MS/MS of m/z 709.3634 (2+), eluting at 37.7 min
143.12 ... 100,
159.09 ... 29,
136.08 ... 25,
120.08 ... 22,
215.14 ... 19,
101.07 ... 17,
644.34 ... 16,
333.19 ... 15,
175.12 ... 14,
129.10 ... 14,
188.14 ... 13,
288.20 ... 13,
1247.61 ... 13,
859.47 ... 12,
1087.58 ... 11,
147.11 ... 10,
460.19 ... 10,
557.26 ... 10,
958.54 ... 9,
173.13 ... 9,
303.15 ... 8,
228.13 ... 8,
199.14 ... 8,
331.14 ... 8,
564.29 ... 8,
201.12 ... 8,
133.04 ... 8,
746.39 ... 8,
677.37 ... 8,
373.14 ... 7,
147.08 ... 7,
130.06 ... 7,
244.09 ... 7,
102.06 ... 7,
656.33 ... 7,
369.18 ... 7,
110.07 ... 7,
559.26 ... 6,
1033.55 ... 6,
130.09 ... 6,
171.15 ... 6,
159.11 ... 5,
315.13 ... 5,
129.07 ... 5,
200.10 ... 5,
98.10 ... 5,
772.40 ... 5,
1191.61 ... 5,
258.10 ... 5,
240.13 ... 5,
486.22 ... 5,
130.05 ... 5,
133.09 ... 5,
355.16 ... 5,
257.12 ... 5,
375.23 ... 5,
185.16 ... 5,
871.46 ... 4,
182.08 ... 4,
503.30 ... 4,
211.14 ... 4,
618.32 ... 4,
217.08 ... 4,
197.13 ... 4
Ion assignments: y1 = 147.11, y2 = 333.19, y4 = 503.30, y6 = 746.39, y7 = 859.47, y8 = 958.54, y9 = 1087.58, y10 = 1247.61, b2 = 331.14, b3 = 460.19, b4 = 559.26, y1-H2O = 129.10, y1-NH3 = 130.09, a1 = 143.12, a2 = 303.15, internal-NEA = 315.13, E immonium = 102.06, C(cam) immonium = 133.04, W immonium = 159.09
Best candidate: [Carbamidomethyl]-IC[Carbamidomethyl]EVINEAVWK (high, 85%)
Modified residues: carbamidomethylation on the N-terminus and carbamidomethylation on C2; Elemental formula: C63H100N16O19S; Calculated mass: 1416.7071 Da; Explained intensity: 44%; Protein: Tripeptidyl-peptidase 2 (TPP2, P29144); Organism: Homo sapiens; Neutral mass: 1416.712 Da; Order not shown by the fragments: N6-E7, A8-V9

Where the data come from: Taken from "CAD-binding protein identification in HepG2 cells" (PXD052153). The sample analysed here came from Homo sapiens. The study asks how CAD (trifunctional carbamoyl-phosphate synthase, aspartate transcarbamoylase, dihydroorotase) promotes cancer cell proliferation. FLAG-tagged CAD was affinity-purified from stably expressing HepG2 cells, and co-purifying proteins were identified by tandem mass spectrometry. Conditions of this sample: strain: HepG2; material: cell lysate; genotype: stable expression of FLAG-tagged CAD; treatment: pull-down with bait FLAG-CAD; extract: anti-FLAG M2 affinity purification, on-bead tryptic digest. The digestion used trypsin. Spectra were recorded on Q Exactive using HCD fragmentation.